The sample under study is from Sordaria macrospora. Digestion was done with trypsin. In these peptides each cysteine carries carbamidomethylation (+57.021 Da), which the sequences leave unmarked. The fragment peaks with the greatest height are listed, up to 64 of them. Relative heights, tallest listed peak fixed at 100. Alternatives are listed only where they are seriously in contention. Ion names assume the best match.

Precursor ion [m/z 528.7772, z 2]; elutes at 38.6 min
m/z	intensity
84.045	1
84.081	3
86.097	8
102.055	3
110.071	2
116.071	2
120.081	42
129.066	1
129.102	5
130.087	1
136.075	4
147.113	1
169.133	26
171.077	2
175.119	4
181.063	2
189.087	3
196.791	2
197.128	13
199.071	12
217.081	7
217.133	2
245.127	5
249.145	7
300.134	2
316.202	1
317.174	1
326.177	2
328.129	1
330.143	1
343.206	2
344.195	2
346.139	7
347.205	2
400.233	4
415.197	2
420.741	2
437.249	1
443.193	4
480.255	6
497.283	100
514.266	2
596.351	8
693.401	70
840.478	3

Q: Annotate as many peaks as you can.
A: y1 +R 175.119, y3 +PA 343.206, y4 +G 400.233, y5 +P 497.283, y5++ 249.145, y6 +V 596.351, y7 +P 693.401, y7++ 347.205, y8 +F 840.478, y8++ 420.741, b2 +ES 217.081, y5-NH3 480.255, b2-H2O 199.071, b3-H2O 346.139, b4-H2O 443.193, a1 102.055, a2 189.087, internal PV-CO 169.133, internal PV 197.128, internal FP-CO 217.133, internal FP 245.127, internal FPV 344.195, Imm-E-H2O 84.045, Imm-F 120.081

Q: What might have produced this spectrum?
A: ESFPVPGPAR
Reliability: very high, 99%

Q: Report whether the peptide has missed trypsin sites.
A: None were missed.

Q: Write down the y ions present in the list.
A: y1, y3, y4, y5, y6, y7 and y8.

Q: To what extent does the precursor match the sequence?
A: The m/z calculates to 528.7773, so the error is -0.1 ppm.